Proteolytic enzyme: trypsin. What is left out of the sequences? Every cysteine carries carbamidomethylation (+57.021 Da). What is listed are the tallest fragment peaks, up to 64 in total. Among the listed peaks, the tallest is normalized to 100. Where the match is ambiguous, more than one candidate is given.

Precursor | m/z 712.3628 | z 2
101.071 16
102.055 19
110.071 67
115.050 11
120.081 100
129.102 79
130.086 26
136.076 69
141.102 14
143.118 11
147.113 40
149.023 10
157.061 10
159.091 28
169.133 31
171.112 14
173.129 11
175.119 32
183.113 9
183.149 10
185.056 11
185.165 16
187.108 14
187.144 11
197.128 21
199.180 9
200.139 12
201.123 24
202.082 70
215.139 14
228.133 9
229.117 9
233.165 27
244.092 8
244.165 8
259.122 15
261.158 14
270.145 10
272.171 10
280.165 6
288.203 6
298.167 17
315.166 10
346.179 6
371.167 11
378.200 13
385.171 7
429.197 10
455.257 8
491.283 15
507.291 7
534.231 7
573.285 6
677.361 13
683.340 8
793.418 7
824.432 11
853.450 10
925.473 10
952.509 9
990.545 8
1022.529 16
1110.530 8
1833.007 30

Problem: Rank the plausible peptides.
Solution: SNISPTFWLGSSK
Probability: 99%

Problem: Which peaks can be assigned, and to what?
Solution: 120.08 is Imm-F; 129.10 is y1-H2O; 130.09 is y1-NH3; 147.11 is y1; 159.09 is Imm-W; 185.06 is b2-NH3; 202.08 is b2; 315.17 is b3; 346.18 is int(PTF); 378.20 is y4; 385.17 is b4-NH3; 491.28 is y5; 677.36 is y6; 824.43 is y7; 925.47 is y8; 1022.53 is y9

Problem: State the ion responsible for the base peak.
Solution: m/z: 120.081 | Ion: Imm-F | Description: the immonium ion of phenylalanine

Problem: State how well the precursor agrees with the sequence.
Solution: The calculated value is m/z 712.3644, and the resulting error is -2.3 ppm.

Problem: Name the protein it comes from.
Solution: Putative dachshund homolog (G4VDY8), residues 129 to 141.